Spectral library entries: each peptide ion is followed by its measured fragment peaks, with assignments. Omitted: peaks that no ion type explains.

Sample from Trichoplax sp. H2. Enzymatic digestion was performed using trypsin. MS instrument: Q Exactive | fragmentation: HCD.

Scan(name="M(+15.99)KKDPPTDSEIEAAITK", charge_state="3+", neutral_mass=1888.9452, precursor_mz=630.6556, mz_array=[130.086, 147.112, 248.160, 455.259, 465.221, 503.324, 519.258, 564.255, 632.360, 686.349, 745.442, 961.519, 1076.545], intensity_array=[28, 63, 100, 20, 27, 24, 74, 19, 56, 34, 78, 23, 24], ann=["y1-NH3", "y1", "y2", "b4-CH4SO", "b8^2+", "y5", "b4", "b10-H2O^2+", "y6", "y13^2+", "y7", "y9", "y10"])
Assignment confidence: 99%

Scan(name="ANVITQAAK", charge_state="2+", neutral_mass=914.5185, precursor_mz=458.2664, mz_array=[72.081, 84.045, 84.081, 86.097, 101.071, 129.102, 130.086, 147.113, 158.092, 169.060, 186.087, 201.123, 285.156, 289.187, 518.296, 631.375, 730.445], intensity_array=[44, 13, 50, 91, 12, 92, 16, 32, 12, 23, 100, 12, 23, 12, 46, 36, 16], ann=["imm. V", "imm. Q-NH3", "imm. K-NH3", "imm. L/I", "imm. Q", "y1-H2O", "y1-NH3", "y1", "a2", "b2-NH3", "b2", "y2-NH3", "b3", "y3", "y5", "y6", "y7"])
Assignment confidence: 99%